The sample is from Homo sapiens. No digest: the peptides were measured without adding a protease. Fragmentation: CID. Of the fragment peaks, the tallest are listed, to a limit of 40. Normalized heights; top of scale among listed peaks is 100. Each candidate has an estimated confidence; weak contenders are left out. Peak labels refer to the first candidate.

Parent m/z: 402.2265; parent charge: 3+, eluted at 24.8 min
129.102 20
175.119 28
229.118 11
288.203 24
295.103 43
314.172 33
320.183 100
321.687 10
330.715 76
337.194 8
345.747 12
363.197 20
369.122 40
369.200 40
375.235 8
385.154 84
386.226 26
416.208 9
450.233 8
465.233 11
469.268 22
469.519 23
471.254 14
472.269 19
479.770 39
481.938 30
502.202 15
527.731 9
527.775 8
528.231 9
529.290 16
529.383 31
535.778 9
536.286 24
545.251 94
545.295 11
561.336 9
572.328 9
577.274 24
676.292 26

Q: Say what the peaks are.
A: 175.119 [y1+], 288.203 [y2+], 330.715 [y5++], 416.208 [b3+], 450.233 [b7-H2O++], 529.383 [y4+], 545.251 [b4+], 676.292 [b5+]

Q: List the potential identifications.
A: RQMEMKILR
Probability: 99%

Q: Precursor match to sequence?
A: The error is -0.3 ppm, given a calculated m/z of 402.2266.

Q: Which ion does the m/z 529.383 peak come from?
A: m/z 529.383 = y4+; the last 4 residues (KILR), charge 1+.

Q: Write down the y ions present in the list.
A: y1, y2, y4 and y5.

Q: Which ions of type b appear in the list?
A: b3, b4 and b5.